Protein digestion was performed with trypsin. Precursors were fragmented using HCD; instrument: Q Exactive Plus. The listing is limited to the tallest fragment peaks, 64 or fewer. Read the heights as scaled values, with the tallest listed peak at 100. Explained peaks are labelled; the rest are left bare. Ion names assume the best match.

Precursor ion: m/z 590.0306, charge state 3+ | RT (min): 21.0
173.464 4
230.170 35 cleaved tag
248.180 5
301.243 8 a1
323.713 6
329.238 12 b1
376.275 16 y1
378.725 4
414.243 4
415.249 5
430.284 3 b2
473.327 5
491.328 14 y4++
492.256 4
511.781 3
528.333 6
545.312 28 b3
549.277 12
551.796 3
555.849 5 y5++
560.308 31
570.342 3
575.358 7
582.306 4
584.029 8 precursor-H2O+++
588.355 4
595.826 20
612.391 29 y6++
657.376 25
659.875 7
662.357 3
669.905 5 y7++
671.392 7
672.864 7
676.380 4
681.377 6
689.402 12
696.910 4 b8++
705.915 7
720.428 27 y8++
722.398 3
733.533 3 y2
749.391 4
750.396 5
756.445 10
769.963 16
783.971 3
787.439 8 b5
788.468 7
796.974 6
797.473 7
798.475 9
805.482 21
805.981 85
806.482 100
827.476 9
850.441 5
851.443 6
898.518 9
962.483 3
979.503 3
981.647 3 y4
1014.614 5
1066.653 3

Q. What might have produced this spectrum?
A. [TMT6plex]-VTDIETFK[TMT6plex]K[TMT6plex]
Confidence: 0.99
Further peaks fit a co-eluting peptide: [TMT6plex]-AISSTVQTSLGPYGR (3+), giving y4 (492.256) | y5 (549.277) | b4 (588.355) | y6 (662.357) | b5 (689.402) | y7 (749.391) | b6 (788.468) | y8 (850.441)